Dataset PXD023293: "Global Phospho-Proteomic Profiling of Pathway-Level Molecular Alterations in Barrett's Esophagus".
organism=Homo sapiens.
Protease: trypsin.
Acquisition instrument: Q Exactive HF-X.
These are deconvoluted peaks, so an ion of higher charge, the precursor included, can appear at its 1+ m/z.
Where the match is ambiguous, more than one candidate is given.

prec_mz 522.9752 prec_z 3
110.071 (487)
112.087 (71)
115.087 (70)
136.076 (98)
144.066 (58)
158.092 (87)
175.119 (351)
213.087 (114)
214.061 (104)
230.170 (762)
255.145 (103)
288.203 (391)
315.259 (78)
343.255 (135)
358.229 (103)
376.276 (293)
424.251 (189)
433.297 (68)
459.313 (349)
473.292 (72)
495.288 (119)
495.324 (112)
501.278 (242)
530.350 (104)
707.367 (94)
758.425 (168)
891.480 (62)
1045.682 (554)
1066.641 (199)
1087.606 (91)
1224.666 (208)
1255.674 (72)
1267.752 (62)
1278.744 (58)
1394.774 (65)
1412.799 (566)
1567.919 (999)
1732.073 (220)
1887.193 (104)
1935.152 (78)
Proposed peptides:
1) (tmt)-LHGGK(tmt)DAASPR [90%]
Elemental formula: C62[13C]8H117N19[15N]2O19 | Error: -0.4 ppm | Share of listed intensity explained: 34% | Cleavages seen: 4 of 10 | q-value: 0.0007 | From protein: DNA topoisomerase 2-beta (TOP2B, Q02880) | Protein positions: 815-825 | Order not fixed by the main ion series: G3-D6, A7-P10
Matched peaks:
m/z 230.17: cleaved tag
m/z 110.07: imm(H)
m/z 175.12: y_1
m/z 501.28: y_5
m/z 1224.67: y_10
m/z 1066.64: b_6
m/z 343.26: b_1
m/z 255.15: y_2-NH3
m/z 1087.61: y_9
m/z 158.09: y_1-NH3
m/z 315.26: a_1
m/z 112.09: imm(R-NH3)